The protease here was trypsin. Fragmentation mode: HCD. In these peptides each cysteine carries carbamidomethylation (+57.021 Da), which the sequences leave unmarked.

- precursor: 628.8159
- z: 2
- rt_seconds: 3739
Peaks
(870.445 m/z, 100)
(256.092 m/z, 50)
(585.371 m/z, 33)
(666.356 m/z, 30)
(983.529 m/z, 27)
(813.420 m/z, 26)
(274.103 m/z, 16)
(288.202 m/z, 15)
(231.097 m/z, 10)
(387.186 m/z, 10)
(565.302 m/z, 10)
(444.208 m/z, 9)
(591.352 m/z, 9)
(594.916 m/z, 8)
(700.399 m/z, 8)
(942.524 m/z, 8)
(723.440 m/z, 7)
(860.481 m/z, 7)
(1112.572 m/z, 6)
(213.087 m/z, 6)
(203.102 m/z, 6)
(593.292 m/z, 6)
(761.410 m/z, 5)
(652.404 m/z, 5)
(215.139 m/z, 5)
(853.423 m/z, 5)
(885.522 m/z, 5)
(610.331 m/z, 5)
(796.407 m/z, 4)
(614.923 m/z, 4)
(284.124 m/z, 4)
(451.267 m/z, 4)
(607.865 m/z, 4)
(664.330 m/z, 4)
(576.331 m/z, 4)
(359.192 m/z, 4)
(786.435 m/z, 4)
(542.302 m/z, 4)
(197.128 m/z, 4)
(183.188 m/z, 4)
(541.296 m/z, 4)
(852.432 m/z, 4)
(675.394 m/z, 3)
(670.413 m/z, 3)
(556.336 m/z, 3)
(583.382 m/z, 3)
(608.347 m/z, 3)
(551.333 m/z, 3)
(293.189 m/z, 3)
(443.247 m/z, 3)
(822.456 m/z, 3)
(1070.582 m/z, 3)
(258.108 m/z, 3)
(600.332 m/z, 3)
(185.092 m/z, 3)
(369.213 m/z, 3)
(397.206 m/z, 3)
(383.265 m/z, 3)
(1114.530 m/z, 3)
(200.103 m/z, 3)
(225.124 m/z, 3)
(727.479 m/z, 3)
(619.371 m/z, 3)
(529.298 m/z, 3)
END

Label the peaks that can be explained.
m/z 256.092: b2-H2O
m/z 274.103: b2
m/z 288.202: y2
m/z 359.192: a3
m/z 387.186: b3
m/z 444.208: b4
m/z 451.267: y3
m/z 666.356: y5
m/z 813.420: y6
m/z 852.432: y7-H2O
m/z 853.423: y7-NH3
m/z 870.445: y7
m/z 983.529: y8
m/z 1112.572: y9

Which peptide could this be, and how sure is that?
[Carbamyl]-TELGFTNYIR
Match probability: 99%

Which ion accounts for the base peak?
You are looking at y7 at m/z 870.445, which corresponds to the last 7 residues (GFTNYIR), charge 1+.

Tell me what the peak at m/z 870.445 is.
The ion observed at m/z 870.445 is y7. It represents the last 7 residues (GFTNYIR), charge 1+.